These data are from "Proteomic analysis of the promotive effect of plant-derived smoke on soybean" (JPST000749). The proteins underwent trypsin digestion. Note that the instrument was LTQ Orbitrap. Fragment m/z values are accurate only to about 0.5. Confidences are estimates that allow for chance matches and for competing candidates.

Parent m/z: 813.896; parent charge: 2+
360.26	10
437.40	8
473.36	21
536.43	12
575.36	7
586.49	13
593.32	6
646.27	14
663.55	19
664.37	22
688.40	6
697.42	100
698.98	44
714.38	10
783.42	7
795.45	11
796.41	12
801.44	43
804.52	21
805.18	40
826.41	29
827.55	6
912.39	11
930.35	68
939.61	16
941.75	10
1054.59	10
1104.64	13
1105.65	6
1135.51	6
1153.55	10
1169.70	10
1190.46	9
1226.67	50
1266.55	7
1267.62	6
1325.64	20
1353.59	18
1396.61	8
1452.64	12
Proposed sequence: VMAVGDDIEPYYVR (0.99)
Modified residues: none
Monoisotopic mass: 1625.7759 Da
Share of listed intensity explained: 71%
Backbone bonds with an ion: 11 of 13
Neutral mass: 1625.777 Da
Stretches of unproven order: V1-M2, P10-Y11
Assigned peaks:
437.40 → y3
663.55 → y11^2
688.40 → b7
697.42 → y5
698.98 → y12^2
783.42 → b8-18
801.44 → b8
805.18 → parent-18^2
826.41 → y6
827.55 → y6 13C
912.39 → b9-18
930.35 → b9
939.61 → y7
1054.59 → y8
1169.70 → y9
1190.46 → b11
1226.67 → y10
1325.64 → y11
1353.59 → b12
1396.61 → y12
1452.64 → b13